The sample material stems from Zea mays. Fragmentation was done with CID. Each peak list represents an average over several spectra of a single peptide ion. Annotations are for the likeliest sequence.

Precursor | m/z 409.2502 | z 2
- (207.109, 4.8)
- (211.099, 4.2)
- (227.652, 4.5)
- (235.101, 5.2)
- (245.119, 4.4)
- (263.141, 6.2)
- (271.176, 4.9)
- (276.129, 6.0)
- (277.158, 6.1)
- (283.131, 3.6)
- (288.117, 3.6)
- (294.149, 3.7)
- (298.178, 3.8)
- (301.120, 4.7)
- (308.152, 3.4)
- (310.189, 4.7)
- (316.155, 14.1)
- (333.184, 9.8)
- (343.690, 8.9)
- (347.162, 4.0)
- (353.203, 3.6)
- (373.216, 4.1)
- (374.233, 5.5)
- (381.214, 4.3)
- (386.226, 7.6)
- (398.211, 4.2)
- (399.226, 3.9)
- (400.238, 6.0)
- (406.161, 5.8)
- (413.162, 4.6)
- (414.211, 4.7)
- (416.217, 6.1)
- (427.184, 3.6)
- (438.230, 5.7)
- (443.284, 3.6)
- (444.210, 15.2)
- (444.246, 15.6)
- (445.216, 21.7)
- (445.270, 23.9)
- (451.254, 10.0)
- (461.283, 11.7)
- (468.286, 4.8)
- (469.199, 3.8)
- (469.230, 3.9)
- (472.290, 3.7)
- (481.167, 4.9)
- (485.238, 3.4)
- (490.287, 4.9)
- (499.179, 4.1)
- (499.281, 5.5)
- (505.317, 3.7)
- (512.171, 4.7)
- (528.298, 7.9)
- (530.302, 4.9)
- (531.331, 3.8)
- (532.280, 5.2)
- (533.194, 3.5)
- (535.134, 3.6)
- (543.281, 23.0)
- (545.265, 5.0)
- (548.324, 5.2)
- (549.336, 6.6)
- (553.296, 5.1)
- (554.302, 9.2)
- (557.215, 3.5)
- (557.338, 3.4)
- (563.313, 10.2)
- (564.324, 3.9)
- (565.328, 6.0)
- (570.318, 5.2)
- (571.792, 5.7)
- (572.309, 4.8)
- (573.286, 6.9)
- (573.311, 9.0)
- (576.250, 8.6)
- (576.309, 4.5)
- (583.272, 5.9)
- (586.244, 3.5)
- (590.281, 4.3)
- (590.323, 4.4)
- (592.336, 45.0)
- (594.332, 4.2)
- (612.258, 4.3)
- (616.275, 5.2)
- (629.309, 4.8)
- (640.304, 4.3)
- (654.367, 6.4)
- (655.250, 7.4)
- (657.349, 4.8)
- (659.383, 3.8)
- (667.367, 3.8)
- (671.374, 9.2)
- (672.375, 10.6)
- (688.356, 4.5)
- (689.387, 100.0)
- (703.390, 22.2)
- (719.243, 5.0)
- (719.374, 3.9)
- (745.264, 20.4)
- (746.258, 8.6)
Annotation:
374.233,y3
445.270,y4
592.336,y5
689.387,y6
373.216,b3
572.309,b5
671.374,b6
554.302,b5-18
400.238,precursor-18(2+)
316.155,int. PFA
347.162,int. FAQ
444.210,int. PFAQ
543.281,int. PFAQV
Assignment: KPFAQVK (99%)
Elemental formula: C39H64N10O9
Calculated mass: 816.4858 Da
Share of listed intensity explained: 34%
Cleavages seen: 6 of 6
Order taken from the database: none